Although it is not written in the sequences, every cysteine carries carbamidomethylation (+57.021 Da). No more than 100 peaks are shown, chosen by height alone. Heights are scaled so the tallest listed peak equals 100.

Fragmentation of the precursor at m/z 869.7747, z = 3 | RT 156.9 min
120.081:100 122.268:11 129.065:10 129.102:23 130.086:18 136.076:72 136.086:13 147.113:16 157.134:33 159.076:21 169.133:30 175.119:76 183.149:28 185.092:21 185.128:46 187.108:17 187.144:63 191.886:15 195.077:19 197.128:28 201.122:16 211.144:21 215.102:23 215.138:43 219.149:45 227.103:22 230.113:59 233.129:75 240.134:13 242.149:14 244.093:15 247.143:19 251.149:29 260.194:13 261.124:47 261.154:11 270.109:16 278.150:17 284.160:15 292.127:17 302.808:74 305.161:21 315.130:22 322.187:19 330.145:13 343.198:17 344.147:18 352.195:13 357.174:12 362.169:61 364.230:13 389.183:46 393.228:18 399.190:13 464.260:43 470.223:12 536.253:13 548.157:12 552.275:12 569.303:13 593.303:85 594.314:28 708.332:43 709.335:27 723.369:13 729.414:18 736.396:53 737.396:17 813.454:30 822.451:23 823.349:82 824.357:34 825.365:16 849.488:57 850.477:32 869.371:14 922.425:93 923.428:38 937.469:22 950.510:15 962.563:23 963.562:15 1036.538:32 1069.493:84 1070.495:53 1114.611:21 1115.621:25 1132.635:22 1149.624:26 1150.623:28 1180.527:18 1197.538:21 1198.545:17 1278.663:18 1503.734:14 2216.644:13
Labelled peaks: y1 +R at 175.12, y2 +F at 322.19, y3 +A at 393.23, y4 +A at 464.26, y5 +E at 593.30, y6 +D at 708.33, y7 +D at 823.35, y8 +V at 922.43, y9 +F at 1069.49, y10 +Q at 1197.54, b2 +LA at 185.13, b7 at 736.40, b8 +L at 849.49, b9 +L at 962.56, b17++ at 950.51, y2-NH3 at 305.16, y10-NH3 at 1180.53, b11-H2O at 1132.64, a2 at 157.13, internal TLH at 352.20, internal FVD at 362.17, internal PYQ at 389.18, internal PYQF at 536.25, imm(F) at 120.08, imm(Y) at 136.08, y6 isotope at 709.34, b7 isotope at 737.40, y7 isotope at 824.36, y7 2nd isotope at 825.37, y8 isotope at 923.43, b9 isotope at 963.56, y9 isotope at 1070.50, y10 isotope at 1198.55
Peptide: LAAETLHLLTSPYQFVDDEAAFR
Certainty: high
Runners-up: none close
Elemental formula: C119H179N29O37 | Share of listed intensity explained: 49% | Bond coverage: 14 of 22 | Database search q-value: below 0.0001

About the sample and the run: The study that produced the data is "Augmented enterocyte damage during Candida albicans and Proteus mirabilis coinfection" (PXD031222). Species listed for the study: Candida albicans and Proteus mirabilis HI4320. Conditions of this sample: strain: HI4320; medium: KBM cell culture medium; treatment: none (unconditioned medium); time: 5 h. Cleavage enzyme: trypsin. The instrument in this experiment was Q Exactive HF.